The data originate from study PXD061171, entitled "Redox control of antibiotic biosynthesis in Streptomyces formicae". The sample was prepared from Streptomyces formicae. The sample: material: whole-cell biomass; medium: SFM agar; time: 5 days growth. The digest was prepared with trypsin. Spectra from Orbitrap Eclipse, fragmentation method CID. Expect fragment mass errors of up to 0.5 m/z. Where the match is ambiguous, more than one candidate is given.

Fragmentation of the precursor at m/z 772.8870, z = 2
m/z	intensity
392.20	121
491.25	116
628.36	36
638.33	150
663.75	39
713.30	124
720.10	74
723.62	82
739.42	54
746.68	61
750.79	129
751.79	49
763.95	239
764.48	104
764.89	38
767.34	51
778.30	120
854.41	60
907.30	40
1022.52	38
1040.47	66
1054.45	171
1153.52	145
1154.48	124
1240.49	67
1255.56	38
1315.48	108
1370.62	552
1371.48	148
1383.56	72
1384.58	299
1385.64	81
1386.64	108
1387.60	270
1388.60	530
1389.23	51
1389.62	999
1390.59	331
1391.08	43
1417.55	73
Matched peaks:
mz,ion
778.30,y6
907.30,y7
1054.45,y8
1153.52,y9
392.20,b1
491.25,b2
638.33,b3
767.34,b4
854.41,b5
1040.47,b6
1255.56,b8
1370.62,b9
1022.52,b6-H2O
739.42,a4
763.95,parent-H2O^2+
1371.48,b9 13C
Assignment: [TMTpro]-SVFESWNTDR (confidence 0.99)
PTMs: a TMTpro tag on the N-terminus
Theoretical neutral mass: 1543.7592 Da
Cleavages seen: 8 of 9
Protein: Pyruvate, phosphate dikinase (KY5_2558, A0A291Q7S1)
Organism: Streptomyces formicae
Measured neutral mass: 1543.759 Da